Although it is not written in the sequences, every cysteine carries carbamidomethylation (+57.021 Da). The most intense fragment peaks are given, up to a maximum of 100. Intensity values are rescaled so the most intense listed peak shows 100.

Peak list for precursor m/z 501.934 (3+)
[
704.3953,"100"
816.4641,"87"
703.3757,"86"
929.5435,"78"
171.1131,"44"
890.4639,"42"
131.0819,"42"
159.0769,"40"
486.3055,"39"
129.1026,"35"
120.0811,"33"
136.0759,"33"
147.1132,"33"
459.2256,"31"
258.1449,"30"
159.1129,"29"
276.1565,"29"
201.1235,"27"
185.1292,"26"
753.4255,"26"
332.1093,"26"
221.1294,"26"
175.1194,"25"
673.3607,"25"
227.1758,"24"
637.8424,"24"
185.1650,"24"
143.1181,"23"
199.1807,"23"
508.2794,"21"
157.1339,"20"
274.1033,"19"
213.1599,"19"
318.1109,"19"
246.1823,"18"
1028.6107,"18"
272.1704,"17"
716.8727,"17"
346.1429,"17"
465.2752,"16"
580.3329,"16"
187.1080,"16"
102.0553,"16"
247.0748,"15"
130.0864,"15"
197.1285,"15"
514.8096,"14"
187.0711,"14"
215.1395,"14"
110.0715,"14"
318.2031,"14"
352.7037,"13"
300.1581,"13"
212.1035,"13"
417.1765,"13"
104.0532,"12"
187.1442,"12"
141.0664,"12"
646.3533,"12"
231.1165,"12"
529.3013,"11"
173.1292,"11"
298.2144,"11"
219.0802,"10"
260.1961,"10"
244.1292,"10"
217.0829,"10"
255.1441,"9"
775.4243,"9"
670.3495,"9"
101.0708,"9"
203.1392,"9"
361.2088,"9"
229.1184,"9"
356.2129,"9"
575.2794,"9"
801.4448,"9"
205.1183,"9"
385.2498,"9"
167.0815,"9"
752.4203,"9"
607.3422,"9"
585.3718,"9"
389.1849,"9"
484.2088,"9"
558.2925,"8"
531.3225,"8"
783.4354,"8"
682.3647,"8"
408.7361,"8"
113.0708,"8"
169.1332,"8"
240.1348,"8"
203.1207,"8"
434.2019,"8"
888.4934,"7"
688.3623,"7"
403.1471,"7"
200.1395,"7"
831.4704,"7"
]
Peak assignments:
* 147.1132 = y1
* 531.3225 = y4
* 646.3533 = y5
* 703.3757 = y6
* 816.4641 = y7
* 408.7361 = y7^2
* 929.5435 = y8
* 465.2752 = y8^2
* 1028.6107 = y9
* 514.8096 = y9^2
* 580.3329 = y10^2
* 637.8424 = y11^2
* 673.3607 = y12^2
* 716.8727 = y13^2
* 159.0769 = b2
* 129.1026 = y1-18
* 130.0864 = y1-17
* 244.1292 = y2-18
* 141.0664 = b2-18
* 212.1035 = b3-18
* 131.0819 = a2
* 274.1033 = internal SAD
* 318.1109 = internal ADM
* 346.1429 = internal DMV
* 459.2256 = internal DMVL
* 104.0532 = M immonium
Leading candidate: ASADMVLIGDRLDK [confident]
Mods: none; Formula: C63H110N18O22S; Calculated mass: 1502.7763 Da; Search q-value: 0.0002; Protein: P-type Cu(2+) transporter (VC_1437, Q9KS24); Location: 710-723; Stretches of unproven order: R11-D13
Looks chimeric with: LGEPVFDVK (2+, m/z 502.28): b2 171.1131, y2 246.1823, b3 300.1581, y3 361.2088, y4 508.2794, y5 607.3422, y6 704.3953, y8 890.4639

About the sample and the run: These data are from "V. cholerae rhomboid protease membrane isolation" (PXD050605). The sample was sourced from Vibrio cholerae O1 biovar El Tor str. N16961. Membrane fractions of Vibrio cholerae wild type, a glpG deletion mutant and an rssP insertion mutant were compared by label-free proteomics. The aim was to find proteins that need the rhomboid proteases GlpG or RssP for membrane localization. Experimental condition: strain: N16961; material: membrane fraction; fraction: gel band 10. Proteolysis: trypsin. Note that the instrument was Orbitrap Fusion Lumos.